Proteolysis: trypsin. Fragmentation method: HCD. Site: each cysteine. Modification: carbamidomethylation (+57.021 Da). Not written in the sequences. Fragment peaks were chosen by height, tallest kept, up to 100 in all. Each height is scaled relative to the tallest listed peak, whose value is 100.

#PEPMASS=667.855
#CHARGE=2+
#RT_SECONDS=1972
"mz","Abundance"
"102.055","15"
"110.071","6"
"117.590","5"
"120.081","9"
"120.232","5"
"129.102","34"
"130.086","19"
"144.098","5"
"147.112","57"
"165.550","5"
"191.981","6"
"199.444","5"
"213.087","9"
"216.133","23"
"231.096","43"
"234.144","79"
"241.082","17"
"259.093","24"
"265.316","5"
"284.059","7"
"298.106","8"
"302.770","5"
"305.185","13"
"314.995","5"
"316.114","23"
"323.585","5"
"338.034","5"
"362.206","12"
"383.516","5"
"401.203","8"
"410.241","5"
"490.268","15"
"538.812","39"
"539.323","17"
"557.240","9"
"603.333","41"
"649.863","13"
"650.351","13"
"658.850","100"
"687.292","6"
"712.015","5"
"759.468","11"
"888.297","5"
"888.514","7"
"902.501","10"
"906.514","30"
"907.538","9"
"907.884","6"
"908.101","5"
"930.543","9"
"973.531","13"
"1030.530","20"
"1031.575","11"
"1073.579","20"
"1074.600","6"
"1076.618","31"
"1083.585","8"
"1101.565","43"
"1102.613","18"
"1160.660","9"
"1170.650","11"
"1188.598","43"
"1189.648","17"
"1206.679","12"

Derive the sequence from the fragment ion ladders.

Given a precursor m/z of 667.855 and a charge of 2+, the neutral mass equals 1333.695 Da.

y series, C-terminal residue first, counted from water plus a proton (19.018):
y1 147.112: +128.094 = K
y2 234.144: +87.032 = S
y3 305.185: +71.041 = A
y4 362.206: +57.021 = G
y ion 906.514: +544.308 = a gap, left open
y ion 1076.618: +170.104 = possibly A + V, or G + L/I (order not shown)
Step from the final y ion to the whole peptide (MH+): 258.08 = tentatively E + E

b ions in order from the N-terminus, measured from a proton (1.007):
b2 259.093: +258.086 = tentatively E + E
b3 316.114: +57.021 = G
b ion 1030.530: +714.416 = a gap, left open
b ion 1101.565: +71.035 = A
b ion 1188.598: +87.033 = S
Delta mass, final b ion to full peptide (MH+ minus water): 128.09 = K

Across the two ladders, b 316.114 to the complement of y 906.514: 113.08 = L/I

Result: [258.086 Da]GL[544.308 Da]GASK, incomplete where a mass is shown. Leu and Ile weigh the same, so both are written L.

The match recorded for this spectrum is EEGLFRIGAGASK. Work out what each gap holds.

258.086 Da is EE, whose residues add up to 258.085.
544.308 Da is FRIGA, whose residues add up to 544.312.
The whole peptide comes to 1333.699 Da, against 1333.695 measured.

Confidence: 99%
Explained peaks: a1 at 102.055 | imm(F) at 120.081 | y1-H2O at 129.102 | y1-NH3 at 130.086 | y1 at 147.112 | y2-H2O at 216.133 | a2 at 231.096 | y2 at 234.144 | b2-H2O at 241.082 | b2 at 259.093 | b3-H2O at 298.106 | y3 at 305.185 | b3 at 316.114 | y4 at 362.206 | y11^2 at 538.812 | y12^2 at 603.333 | parent-H2O^2 at 658.850 | y9 at 906.514 | b10 at 1030.530 | y11 at 1076.618 | b11 at 1101.565 | b12 at 1188.598